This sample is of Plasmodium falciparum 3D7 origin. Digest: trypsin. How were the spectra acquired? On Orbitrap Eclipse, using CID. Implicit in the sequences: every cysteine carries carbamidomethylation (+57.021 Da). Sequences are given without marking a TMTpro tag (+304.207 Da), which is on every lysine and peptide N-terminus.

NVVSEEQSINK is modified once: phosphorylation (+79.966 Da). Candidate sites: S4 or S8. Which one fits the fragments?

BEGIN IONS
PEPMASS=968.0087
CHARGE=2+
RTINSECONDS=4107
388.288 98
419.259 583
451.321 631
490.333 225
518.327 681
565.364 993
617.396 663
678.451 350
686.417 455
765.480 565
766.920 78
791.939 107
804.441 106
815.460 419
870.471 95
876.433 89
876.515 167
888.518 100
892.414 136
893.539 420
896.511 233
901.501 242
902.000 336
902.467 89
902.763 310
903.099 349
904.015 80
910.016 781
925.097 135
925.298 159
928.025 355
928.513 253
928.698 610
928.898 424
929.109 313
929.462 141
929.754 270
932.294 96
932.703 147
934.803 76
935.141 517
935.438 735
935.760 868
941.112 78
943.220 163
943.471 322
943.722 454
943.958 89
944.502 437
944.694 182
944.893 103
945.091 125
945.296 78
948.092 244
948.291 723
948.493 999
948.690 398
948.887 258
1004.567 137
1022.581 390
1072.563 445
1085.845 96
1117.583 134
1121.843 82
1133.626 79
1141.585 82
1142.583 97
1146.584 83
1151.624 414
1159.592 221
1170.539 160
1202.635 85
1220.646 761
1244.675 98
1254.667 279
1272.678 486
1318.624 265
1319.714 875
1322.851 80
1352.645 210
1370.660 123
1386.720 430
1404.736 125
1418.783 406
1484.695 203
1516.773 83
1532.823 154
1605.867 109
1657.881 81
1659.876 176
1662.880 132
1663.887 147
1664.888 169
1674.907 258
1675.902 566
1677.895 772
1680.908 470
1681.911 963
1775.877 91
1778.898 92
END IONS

The modification is located at S4, i.e. NVVS[Phospho]EEQSINK. Modification at S4 explains y4 at 765.480, y5 at 893.539 and y7 at 1151.624; modification at S8 does not.

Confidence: 0.99
Fragment matches:
- 419.259: b1
- 451.321: y1
- 490.333: a2
- 518.327: b2
- 565.364: y2
- 617.396: b3
- 678.451: y3
- 686.417: b4-H3PO4
- 765.480: y4
- 815.460: b5-H3PO4
- 876.515: y5-NH3
- 893.539: y5
- 944.502: b6-H3PO4
- 1004.567: y6-H2O
- 1022.581: y6
- 1072.563: b7-H3PO4
- 1151.624: y7
- 1159.592: b8-H3PO4
- 1170.539: b7
- 1220.646: y8-H3PO4
- 1272.678: b9-H3PO4
- 1318.624: y8
- 1319.714: y9-H3PO4
- 1352.645: b9-H2O
- 1370.660: b9
- 1386.720: b10-H3PO4
- 1418.783: y10-H3PO4
- 1484.695: b10
- 1516.773: y10